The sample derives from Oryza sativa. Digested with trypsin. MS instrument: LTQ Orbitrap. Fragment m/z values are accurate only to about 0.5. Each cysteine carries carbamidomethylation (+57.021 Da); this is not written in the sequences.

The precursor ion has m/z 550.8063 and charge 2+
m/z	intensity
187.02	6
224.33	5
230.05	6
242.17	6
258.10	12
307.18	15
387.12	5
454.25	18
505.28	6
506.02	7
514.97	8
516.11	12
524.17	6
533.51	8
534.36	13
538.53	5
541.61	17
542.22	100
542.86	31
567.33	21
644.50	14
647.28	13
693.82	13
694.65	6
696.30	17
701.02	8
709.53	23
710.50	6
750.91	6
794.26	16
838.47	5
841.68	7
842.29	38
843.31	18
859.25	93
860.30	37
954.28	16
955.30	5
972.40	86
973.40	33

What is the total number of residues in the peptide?
8 amino acid residues.

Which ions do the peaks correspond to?
542.22 precursor-18^2, 859.25 y6, 972.40 y7, 842.29 y6-17, 860.30 y6 13C, 973.40 y7 13C, 567.33 y4, 843.31 y6-17 13C, 454.25 y3, 696.30 y5, 794.26 b6, 954.28 b7, 307.18 y2, 534.36 b4, 647.28 b5, 516.11 b4-18, 242.17 b2, 387.12 b3-18, 955.30 b7 13C

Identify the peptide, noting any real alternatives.
- KLYELFCK (confidence 99%)

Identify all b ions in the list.
b2, b4, b5, b6 and b7.